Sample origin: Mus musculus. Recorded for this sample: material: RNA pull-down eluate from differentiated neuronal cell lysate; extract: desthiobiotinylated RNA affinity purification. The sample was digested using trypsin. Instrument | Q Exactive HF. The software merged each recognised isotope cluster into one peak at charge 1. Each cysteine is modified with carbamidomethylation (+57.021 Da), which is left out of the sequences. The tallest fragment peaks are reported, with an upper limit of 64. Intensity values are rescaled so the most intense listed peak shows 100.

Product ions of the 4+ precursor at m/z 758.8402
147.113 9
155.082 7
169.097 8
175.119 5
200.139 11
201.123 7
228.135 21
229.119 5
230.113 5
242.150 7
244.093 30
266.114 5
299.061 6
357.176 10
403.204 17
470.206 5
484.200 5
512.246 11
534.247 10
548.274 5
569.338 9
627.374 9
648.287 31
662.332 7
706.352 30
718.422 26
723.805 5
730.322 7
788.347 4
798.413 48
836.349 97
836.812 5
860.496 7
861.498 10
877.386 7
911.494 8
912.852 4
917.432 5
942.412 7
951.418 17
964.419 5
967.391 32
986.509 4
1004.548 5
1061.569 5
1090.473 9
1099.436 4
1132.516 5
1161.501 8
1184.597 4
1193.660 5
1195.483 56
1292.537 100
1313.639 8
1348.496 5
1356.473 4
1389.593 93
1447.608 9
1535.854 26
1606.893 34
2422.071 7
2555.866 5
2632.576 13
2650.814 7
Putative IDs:
1. GAINMGDAFSPAPAGTQGPPPMMGMNMNNR, probability 0.99
Modified residues: none
Monoisotopic mass: 3031.3231 Da
Backbone bonds with an ion: 15 of 29
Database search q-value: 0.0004
Protein match: Paraspeckle component 1 (Pspc1, Q8R326)
Organism: Mus musculus
Observed mass: 3031.332 Da
Order not fixed by the main ion series: G1-I3, N4-A8, P11-A12, P13-Q17, P21-M22, G24-M25
Peak annotations:
m/z 155.082: internal GP
m/z 169.097: internal PA
m/z 175.119: y1
m/z 200.139: internal IN-CO
m/z 228.135: internal IN
m/z 230.113: internal TQ
m/z 242.150: b3
m/z 244.093: internal GDA
m/z 403.204: y3
m/z 470.206: b5-NH3
m/z 484.200: y8 2+
m/z 512.246: internal PAGTQG
m/z 534.247: y4
m/z 648.287: y5
m/z 723.805: y13 2+
m/z 730.322: b8
m/z 836.349: y7
m/z 877.386: b9
m/z 942.412: y18-NH3 2+
m/z 964.419: b10
m/z 967.391: y8
m/z 1132.516: b12
m/z 1195.483: y10
m/z 1292.537: y11
m/z 1389.593: y12